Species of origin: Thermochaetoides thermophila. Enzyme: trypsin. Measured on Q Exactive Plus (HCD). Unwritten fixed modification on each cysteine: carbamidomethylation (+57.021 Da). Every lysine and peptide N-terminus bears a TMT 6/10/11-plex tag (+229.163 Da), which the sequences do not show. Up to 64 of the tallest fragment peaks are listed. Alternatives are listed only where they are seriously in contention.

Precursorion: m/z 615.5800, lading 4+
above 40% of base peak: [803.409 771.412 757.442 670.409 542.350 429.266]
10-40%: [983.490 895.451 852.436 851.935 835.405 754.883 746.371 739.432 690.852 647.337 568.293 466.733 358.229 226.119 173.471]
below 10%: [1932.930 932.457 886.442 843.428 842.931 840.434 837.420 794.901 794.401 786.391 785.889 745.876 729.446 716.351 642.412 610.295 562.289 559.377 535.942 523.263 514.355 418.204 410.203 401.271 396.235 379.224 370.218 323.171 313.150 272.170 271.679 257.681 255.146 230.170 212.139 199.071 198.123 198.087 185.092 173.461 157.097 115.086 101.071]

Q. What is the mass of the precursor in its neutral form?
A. 2458.291 Da, i.e. (m/z − 1.00728) × 4.

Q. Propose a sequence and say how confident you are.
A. QALQSPPQSPGRPN[+0.9840]GSGLANPR, 99%

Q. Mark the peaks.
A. imm(Q) (101.071); int. SP-CO (157.097); int. SP (185.092); int. PQ-CO (198.123); int. PQ (226.119); cleaved tag (230.170); y2-NH3 (255.146); y2 (272.170); int. QSP (313.150); int. PPQ (323.171); b1 (358.229); a2 (401.271); int. QSPP (410.203); b2 (429.266); a3 (514.355); int. PGRPN[+0.9840] (523.263); y16³⁺ (535.942); b3 (542.350); y17³⁺ (568.293); a4 (642.412); y13²⁺ (647.337); b4 (670.409); y14²⁺ (690.852); a5 (729.446); b5-H2O (739.432); y15-H2O²⁺ (745.876); y15-NH3²⁺ (746.371); y15²⁺ (754.883); b5 (757.442); y8 (771.412); y16-H2O²⁺ (794.401); y16-NH3²⁺ (794.901); y16²⁺ (803.409); y17-H2O²⁺ (842.931); y17-NH3²⁺ (843.428); y17²⁺ (851.935); y17²⁺ iso1 (852.436); y9 (886.442); y18²⁺ (895.451); y10 (983.490)